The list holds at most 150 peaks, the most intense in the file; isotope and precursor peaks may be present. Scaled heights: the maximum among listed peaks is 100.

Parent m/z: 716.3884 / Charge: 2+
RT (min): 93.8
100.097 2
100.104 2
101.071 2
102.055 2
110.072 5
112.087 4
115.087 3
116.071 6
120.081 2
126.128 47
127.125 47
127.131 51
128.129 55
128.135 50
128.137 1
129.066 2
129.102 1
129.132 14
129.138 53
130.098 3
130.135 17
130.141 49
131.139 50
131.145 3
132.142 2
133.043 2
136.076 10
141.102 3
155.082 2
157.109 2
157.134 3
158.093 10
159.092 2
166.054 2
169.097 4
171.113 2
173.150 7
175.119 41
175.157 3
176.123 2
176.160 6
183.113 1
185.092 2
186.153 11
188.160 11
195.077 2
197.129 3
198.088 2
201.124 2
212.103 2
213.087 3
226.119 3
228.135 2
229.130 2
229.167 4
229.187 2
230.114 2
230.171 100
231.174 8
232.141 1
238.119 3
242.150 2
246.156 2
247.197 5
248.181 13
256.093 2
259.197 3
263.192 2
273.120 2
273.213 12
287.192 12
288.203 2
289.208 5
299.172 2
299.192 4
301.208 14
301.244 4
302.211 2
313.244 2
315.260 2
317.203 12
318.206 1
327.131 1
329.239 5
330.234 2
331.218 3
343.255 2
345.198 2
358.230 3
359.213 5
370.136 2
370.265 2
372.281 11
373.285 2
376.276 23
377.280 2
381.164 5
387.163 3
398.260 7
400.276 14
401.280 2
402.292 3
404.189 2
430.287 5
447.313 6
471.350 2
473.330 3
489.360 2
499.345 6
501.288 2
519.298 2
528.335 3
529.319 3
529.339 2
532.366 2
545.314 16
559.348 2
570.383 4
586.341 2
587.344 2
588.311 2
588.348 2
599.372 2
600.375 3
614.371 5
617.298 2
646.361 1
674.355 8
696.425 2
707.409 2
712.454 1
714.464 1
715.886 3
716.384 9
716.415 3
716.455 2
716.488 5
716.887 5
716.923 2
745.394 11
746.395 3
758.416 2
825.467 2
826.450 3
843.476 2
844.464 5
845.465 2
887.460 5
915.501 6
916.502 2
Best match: [+229.1629]-SLDEAVAINDR (prob. 99%)
Modifications: a TMT 6/10/11-plex tag on the N-terminus | Elemental formula: C57[13C]4H103N16[15N]O22 | Mass error: +3.8 ppm | Explained intensity: 65% | Cleavages seen: 9 of 10 | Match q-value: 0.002 | Measured neutral mass: 1430.762 Da | Peptide ends: one end was not made by the enzyme
Peak labels:
102.055: immonium E
112.087: immonium R-17
126.128: tag reporter
127.125: tag reporter
127.131: tag reporter
128.129: tag reporter
128.135: tag reporter
128.137: tag reporter
129.132: tag reporter
129.138: tag reporter
130.135: tag reporter
130.141: tag reporter
131.139: tag reporter
131.145: tag reporter
132.142: tag reporter isotope
157.109: y_1-18
158.093: y_1-17
175.119: y_1
176.123: y_1 isotope
230.171: tag ion
231.174: tag ion isotope
242.150: AVA internal
273.120: y_2-17
289.208: a_1
299.172: AIN internal
317.203: b_1
318.206: b_1 isotope
387.163: y_3-17
402.292: a_2
404.189: y_3
430.287: b_2
545.314: b_3
588.311: y_5
646.361: a_4
674.355: b_4
716.384: parent^2
745.394: b_5
746.395: b_5 isotope
758.416: y_7
826.450: b_6-18
844.464: b_6
845.465: b_6 isotope
887.460: y_8
915.501: b_7
916.502: b_7 isotope

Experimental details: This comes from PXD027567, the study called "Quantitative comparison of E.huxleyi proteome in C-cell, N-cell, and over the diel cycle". Derived from Emiliania huxleyi. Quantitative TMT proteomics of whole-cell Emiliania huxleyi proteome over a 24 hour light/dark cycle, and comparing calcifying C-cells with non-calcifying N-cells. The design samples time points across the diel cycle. The sample was digested using trypsin. Setup: Q Exactive HF, HCD.